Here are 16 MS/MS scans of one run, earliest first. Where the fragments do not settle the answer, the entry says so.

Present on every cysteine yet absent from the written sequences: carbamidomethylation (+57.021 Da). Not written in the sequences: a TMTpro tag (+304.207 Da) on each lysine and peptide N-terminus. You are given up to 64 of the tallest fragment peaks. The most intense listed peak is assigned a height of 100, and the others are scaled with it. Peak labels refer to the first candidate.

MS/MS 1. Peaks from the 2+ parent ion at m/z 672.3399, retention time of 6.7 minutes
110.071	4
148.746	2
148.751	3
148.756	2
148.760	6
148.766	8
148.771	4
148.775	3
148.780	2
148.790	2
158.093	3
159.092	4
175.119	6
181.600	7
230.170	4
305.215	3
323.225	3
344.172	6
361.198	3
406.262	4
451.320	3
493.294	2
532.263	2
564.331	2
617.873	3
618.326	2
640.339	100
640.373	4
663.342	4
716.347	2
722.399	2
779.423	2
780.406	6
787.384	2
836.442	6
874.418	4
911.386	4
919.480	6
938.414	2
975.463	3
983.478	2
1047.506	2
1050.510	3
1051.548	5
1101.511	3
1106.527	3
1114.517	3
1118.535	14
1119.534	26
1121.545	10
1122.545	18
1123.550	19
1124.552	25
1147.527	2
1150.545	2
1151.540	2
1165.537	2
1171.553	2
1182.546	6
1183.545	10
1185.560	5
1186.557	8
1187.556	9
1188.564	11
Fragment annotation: 158.093 y1-NH3; 159.092 Imm-W; 175.119 y1; 305.215 intact tag; 344.172 y2-NH3; 361.198 y2; 406.262 b1; 493.294 b2; 564.331 b3; 640.339 prec-CH4SO(2+); 716.347 y7-CH4SO; 722.399 b5; 779.423 b6; 787.384 y8-CH4SO; 836.442 b7; 874.418 y9-CH4SO; 919.480 b8-CH4SO; 938.414 y9; 983.478 b8; 1151.540 b9-H2O
Putative peptide: TSAGTGGM(ox)WR
Estimated probability: 0.90
Modifications: oxidation on M8
Explained intensity: 38%

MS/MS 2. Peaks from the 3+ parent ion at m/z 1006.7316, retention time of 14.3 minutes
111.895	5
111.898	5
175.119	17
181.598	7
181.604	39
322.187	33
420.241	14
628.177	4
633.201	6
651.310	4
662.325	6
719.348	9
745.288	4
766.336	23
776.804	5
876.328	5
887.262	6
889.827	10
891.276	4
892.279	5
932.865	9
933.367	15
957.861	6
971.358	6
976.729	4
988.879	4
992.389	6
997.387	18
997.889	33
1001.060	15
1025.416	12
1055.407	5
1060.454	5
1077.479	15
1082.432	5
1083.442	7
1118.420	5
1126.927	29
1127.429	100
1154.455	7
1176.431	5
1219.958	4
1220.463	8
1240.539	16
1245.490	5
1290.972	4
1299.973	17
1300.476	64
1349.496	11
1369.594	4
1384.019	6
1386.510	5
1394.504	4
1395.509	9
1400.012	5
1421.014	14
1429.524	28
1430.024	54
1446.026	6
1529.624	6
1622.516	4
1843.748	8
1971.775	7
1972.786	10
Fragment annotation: 175.119 y1; 322.187 y2; 420.241 b1; 651.310 b3; 662.325 y5; 719.348 y6; 766.336 b4; 932.865 y15(2+); 933.367 y15(2+) iso1; 988.879 y16-NH3(2+); 997.387 y16(2+); 997.889 y16(2+) iso1; 1001.060 prec-NH3(3+); 1025.416 b7; 1060.454 y9-NH3; 1077.479 y9; 1118.420 y19-NH3(2+); 1126.927 y19(2+); 1154.455 b8; 1219.958 y21(2+); 1220.463 y21(2+) iso1; 1240.539 y10; 1290.972 y22-H2O(2+); 1299.973 y22(2+); 1369.594 y11; 1529.624 y12
Putative peptide: DCADGSDESPECEYPTCGPNEFR and a sodium ion in place of a proton (+21.982 Da), position not fixed by the fragments
Estimated probability: 0.90

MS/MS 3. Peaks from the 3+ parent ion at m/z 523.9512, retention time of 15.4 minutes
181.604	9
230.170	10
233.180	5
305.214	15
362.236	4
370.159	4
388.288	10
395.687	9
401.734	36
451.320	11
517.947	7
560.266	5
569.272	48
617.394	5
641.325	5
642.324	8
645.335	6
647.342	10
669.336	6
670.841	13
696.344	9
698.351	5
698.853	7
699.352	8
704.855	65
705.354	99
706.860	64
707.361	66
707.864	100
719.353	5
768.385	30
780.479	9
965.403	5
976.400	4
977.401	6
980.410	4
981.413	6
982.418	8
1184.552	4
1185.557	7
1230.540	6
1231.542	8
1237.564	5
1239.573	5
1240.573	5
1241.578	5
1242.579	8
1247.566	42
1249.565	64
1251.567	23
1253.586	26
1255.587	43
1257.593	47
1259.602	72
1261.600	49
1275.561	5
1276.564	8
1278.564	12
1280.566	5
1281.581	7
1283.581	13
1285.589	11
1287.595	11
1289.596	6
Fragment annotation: none made
Putative peptide: unassigned

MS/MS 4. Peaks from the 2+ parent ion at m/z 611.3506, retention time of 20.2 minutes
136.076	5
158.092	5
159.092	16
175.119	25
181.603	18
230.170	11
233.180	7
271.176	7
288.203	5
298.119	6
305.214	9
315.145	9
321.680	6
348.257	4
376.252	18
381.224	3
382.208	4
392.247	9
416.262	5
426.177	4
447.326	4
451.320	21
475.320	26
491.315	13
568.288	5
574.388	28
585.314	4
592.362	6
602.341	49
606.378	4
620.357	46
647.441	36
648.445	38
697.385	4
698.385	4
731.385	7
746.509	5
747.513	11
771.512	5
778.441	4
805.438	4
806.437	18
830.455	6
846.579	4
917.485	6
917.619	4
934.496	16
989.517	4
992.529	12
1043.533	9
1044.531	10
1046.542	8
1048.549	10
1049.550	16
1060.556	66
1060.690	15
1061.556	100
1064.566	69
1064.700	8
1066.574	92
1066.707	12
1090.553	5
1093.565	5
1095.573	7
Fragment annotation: 158.092 y1-NH3; 159.092 Imm-W; 175.119 y1; 271.176 y2-NH3; 288.203 y2; 305.214 intact tag; 392.247 b1; 416.262 y3; 491.315 b2; 585.314 y4-NH3; 592.362 a3; 602.341 y4; 620.357 b3; 731.385 y5; 778.441 a4; 806.437 b4; 830.455 y6; 934.496 b5
Putative peptide: SVEWQIR
Estimated probability: 0.99
Modifications: only the fixed ones
Explained intensity: 25%

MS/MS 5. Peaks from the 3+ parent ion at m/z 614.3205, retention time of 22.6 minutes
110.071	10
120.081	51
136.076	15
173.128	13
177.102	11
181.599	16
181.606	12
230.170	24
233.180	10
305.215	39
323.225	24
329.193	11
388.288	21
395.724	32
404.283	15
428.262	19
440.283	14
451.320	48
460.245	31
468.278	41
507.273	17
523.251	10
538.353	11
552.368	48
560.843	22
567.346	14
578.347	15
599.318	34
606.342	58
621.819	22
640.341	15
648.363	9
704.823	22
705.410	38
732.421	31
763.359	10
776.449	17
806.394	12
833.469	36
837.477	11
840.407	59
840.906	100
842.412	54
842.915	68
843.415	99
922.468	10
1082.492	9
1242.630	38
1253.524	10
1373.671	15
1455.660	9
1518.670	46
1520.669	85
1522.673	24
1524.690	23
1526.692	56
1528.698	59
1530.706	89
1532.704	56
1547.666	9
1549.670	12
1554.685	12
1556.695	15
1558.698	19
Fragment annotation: none made
Putative peptide: none found

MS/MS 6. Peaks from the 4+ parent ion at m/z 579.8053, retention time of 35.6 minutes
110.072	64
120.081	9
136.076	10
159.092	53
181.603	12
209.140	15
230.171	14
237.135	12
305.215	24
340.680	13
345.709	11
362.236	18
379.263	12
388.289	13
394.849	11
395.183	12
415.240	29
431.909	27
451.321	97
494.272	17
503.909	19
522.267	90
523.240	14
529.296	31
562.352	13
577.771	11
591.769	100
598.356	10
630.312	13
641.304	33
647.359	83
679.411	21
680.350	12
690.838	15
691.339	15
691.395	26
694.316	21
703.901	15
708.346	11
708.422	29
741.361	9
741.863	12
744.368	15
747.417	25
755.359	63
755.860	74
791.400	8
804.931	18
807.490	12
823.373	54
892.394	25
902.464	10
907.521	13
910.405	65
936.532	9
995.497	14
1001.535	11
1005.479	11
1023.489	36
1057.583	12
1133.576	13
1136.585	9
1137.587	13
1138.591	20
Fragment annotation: none made
Putative peptide: no peptide assigned

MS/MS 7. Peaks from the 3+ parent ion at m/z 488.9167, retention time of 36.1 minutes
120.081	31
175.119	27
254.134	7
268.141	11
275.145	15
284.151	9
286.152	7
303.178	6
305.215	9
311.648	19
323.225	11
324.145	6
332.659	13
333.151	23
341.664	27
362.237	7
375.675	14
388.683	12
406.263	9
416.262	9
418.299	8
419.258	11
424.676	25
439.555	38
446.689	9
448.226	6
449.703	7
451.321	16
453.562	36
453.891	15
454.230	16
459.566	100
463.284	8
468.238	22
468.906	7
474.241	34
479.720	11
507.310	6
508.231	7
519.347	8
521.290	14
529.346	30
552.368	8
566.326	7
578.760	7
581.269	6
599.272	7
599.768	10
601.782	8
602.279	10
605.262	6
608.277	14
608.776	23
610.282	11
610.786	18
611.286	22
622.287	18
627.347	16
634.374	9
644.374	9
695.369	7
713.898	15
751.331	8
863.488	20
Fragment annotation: 120.081 Imm-F; 175.119 y1; 286.152 y2-NH3; 303.178 y2; 305.215 intact tag; 332.659 y5-H2O(2+); 333.151 y5-NH3(2+); 341.664 y5(2+); 406.263 b1; 416.262 y3; 479.720 y7(2+); 507.310 b2; 529.346 y4
Putative peptide: TTFEDLIQR and a calcium ion in place of two protons (+37.947 Da), position not fixed by the fragments
Estimated probability: 0.90

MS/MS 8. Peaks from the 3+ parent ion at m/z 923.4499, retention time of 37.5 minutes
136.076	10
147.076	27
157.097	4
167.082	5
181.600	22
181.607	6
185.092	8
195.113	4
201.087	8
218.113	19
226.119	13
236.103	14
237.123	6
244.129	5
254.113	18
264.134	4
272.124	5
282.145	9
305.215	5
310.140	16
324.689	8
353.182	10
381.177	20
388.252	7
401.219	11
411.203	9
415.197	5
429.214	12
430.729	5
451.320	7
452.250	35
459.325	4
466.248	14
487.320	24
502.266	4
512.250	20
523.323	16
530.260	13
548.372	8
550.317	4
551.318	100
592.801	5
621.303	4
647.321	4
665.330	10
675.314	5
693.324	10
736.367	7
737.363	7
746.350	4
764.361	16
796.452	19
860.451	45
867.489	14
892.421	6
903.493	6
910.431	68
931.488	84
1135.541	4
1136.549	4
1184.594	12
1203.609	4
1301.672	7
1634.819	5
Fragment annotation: 136.076 Imm-Y; 147.076 y1; 157.097 int PS-CO; 167.082 int PS-H2O; 185.092 int PS; 195.113 int PP; 201.087 y2-NH3; 218.113 y2; 226.119 int PQ; 254.113 int PSS-H2O; 264.134 int PPS-H2O; 272.124 int PSS; 282.145 int PPS; 305.215 intact tag; 310.140 int PPD; 381.177 y3; 429.214 int PPSF; 452.250 b1; 487.320 b2-CH4SO; 523.323 a2; 530.260 int PPSFT; 551.318 b2; 693.324 int PPSFTY; 796.452 b5-CH4SO; 860.451 b5; 867.489 b6-CH4SO; 892.421 y8-H2O; 903.493 a6; 910.431 y8; 931.488 b6; 1135.541 y10; 1136.549 y10 iso1; 1184.594 b9-H2O; 1301.672 b10
Putative peptide: M(ox)VPPDAPSSVSTGSPQPPSFTYAQ
Estimated probability: 0.90
Modifications: oxidation on M1
Explained intensity: 73%

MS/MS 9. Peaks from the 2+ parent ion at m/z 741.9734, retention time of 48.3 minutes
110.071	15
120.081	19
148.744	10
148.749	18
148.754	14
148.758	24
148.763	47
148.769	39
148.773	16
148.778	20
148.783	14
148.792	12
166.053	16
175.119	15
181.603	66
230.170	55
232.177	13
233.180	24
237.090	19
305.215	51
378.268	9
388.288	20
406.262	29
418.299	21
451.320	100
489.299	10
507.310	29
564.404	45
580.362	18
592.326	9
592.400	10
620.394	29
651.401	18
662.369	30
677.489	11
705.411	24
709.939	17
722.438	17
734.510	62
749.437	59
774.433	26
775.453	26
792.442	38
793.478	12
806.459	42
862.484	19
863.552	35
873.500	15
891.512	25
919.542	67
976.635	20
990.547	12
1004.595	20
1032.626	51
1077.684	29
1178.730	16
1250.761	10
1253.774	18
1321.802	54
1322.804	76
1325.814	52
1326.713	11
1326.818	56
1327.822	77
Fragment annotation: 305.215 intact tag; 378.268 a1; 406.262 b1; 451.320 y1; 489.299 b2-H2O; 507.310 b2; 564.404 y2; 592.400 a3; 620.394 b3; 677.489 y3; 734.510 y4; 749.437 b4; 806.459 b5; 863.552 y5; 919.542 b6; 976.635 y6; 1032.626 b7; 1077.684 y7
Putative peptide: TTLEGLLK
Estimated probability: 0.99
Modifications: only the fixed ones
Explained intensity: 37%

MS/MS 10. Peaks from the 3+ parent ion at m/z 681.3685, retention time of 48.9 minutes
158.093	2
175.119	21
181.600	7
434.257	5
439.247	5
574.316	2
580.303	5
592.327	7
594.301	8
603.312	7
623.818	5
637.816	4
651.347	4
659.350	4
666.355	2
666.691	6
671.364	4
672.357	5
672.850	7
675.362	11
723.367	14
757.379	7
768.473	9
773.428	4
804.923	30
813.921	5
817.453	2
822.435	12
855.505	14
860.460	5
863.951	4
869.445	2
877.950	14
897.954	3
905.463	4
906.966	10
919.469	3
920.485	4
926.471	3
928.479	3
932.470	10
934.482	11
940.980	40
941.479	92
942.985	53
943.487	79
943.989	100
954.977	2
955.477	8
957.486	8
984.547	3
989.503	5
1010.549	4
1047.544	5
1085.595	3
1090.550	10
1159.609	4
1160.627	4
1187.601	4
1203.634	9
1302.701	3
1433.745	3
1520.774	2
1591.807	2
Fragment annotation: none made
Putative peptide: unidentified

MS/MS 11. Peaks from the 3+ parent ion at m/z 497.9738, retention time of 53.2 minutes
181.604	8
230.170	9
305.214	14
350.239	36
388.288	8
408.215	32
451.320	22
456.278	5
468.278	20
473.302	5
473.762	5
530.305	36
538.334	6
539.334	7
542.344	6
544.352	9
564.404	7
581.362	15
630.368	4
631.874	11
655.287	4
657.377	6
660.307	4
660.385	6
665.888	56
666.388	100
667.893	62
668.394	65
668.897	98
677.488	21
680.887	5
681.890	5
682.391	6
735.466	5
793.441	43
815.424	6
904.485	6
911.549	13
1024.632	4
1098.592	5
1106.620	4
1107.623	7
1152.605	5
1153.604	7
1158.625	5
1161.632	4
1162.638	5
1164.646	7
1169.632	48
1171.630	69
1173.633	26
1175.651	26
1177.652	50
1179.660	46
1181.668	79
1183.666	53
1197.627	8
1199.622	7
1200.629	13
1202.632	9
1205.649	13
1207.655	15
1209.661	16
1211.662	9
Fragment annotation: 305.214 intact tag; 451.320 y1; 456.278 y5(2+); 468.278 b1; 564.404 y2; 581.362 b2; 677.488 y3; 815.424 b4; 911.549 y5; 1024.632 y6
Putative peptide: YLPDIIK with a sodium ion in place of a proton (+21.982 Da); the site is not settled
Estimated probability: 0.40

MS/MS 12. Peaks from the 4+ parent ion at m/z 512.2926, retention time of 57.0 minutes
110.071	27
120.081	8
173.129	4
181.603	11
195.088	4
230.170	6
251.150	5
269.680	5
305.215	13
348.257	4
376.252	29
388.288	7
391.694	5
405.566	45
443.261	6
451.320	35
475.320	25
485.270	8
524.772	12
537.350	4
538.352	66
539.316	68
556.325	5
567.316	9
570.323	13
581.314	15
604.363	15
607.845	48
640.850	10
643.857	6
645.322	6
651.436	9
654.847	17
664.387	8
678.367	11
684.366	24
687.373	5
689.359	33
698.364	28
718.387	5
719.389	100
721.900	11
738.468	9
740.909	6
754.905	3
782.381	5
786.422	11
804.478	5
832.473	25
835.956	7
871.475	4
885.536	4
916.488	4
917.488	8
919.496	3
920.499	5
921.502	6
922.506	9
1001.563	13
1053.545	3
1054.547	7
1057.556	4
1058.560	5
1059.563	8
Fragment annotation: none made
Putative peptide: no peptide assigned

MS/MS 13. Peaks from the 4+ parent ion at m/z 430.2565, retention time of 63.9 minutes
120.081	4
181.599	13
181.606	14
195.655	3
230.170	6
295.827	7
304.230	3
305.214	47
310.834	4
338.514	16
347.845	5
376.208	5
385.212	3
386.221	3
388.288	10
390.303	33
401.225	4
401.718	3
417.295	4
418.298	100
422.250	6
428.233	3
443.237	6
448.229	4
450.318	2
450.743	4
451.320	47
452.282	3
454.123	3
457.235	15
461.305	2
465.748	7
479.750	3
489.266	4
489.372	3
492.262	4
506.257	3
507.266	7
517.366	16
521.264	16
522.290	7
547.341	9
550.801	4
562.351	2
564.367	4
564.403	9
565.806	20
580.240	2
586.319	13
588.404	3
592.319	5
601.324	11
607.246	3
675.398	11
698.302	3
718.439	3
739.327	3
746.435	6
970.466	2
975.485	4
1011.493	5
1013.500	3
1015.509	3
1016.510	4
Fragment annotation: 305.214 intact tag; 390.303 a1; 418.298 b1; 451.320 y1; 454.123 int SAE(ca)Q; 489.372 a2; 517.366 b2; 522.290 y6(2+); 564.403 y2; 565.806 y7(2+); 588.404 b3; 592.319 y8-H2O(2+); 601.324 y8(2+)
Putative peptide: LVASAEQLLK and a calcium ion in place of two protons (+37.947 Da), position not fixed by the fragments
Estimated probability: 0.90

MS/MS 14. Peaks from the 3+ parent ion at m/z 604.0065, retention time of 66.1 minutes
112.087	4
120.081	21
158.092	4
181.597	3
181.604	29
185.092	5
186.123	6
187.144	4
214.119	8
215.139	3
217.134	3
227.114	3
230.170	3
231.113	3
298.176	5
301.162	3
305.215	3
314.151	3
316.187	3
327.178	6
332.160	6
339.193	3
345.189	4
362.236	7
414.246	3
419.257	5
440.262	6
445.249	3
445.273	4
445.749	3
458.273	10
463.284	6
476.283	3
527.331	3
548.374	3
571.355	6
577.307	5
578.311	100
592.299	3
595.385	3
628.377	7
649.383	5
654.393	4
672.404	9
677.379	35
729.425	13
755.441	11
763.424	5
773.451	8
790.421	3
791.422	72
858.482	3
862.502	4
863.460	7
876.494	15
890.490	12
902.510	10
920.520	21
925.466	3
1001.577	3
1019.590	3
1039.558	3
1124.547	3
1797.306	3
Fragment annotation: 112.087 Imm-R-NH3; 120.081 Imm-F; 158.092 y1-NH3; 186.123 int VN-CO; 187.144 int TI-CO; 214.119 int VN; 215.139 int TI; 227.114 y2-NH3; 298.176 int TTI-H2O; 305.215 intact tag; 316.187 int TTI; 327.178 y3-H2O; 345.189 y3; 362.236 b1; 440.262 y4-H2O; 445.273 b2-H2O; 458.273 y4; 463.284 b2; 571.355 y5; 578.311 b3; 649.383 a4; 654.393 y6-H2O; 672.404 y6; 677.379 b4; 755.441 y7-H2O; 763.424 a5; 773.451 y7; 791.422 b5; 862.502 a6; 890.490 b6; 902.510 y8-H2O; 920.520 y8; 1001.577 y9-H2O; 1019.590 y9
Putative peptide: GTDVNVFTTILTS(-h2o)R
Estimated probability: 0.80
Also possible: GTDVNVFTTILT(-h2o)SR - 0.10
The doubt is over which residue is modified.

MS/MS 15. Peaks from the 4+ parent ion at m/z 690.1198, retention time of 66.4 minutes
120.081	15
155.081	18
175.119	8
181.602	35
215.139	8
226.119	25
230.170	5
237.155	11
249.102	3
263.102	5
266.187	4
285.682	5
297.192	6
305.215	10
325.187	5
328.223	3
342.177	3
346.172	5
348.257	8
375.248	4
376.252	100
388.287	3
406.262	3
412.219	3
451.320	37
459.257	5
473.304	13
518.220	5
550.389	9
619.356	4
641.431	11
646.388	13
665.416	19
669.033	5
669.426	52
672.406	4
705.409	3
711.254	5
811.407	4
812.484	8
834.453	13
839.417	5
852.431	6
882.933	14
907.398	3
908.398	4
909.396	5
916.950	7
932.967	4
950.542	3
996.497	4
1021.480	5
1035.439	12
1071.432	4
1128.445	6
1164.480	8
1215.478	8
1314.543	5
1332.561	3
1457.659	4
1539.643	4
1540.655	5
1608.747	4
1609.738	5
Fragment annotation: 120.081 Imm-F; 155.081 int PG; 226.119 int PGA; 263.102 int FD; 305.215 intact tag; 325.187 int VPGA; 348.257 a1; 376.252 b1; 412.219 int PGAVS; 451.320 y1; 473.304 b2; 550.389 y2; 641.431 a4; 665.416 y3; 669.426 b4; 812.484 y4; 839.417 y13(2+); 882.933 y14(2+); 996.497 y17(2+)
Putative peptide: APPVPGAVSGGSGEVDELFDVK with a sodium ion in place of a proton (+21.982 Da); the site is not settled
Estimated probability: 0.40

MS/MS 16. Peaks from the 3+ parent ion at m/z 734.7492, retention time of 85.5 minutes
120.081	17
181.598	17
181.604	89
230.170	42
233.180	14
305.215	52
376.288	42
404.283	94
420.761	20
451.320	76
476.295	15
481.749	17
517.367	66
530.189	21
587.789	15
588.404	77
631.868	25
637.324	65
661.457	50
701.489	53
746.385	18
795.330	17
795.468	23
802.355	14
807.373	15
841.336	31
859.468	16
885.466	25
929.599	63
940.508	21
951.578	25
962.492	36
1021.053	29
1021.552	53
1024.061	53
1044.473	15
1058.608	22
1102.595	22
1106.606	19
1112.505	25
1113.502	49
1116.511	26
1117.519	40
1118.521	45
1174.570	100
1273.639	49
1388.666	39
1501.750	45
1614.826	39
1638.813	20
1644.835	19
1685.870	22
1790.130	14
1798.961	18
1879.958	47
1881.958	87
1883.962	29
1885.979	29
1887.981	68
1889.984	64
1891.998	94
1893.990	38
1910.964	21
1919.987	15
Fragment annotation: 305.215 intact tag; 376.288 a1; 404.283 b1; 451.320 y1; 517.367 b2; 587.789 y7(2+); 588.404 b3; 637.324 y8(2+); 701.489 b4; 929.599 b6; 940.508 y5; 1174.570 y7; 1273.639 y8; 1388.666 y9; 1501.750 y10; 1614.826 y11; 1685.870 y12; 1798.961 y13
Putative peptide: VLALLDVPDMTQEK and a sodium ion in place of a proton (+21.982 Da), position not fixed by the fragments
Estimated probability: 0.90

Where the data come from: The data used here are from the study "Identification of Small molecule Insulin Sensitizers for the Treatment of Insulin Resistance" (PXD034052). The analysed material came from Mus musculus. Experimental condition: multiplex: pooled TMTpro-16plex channels of mixed experimental conditions. Enzyme used for proteolysis: trypsin. Which instrument and fragmentation? Orbitrap Eclipse and HCD.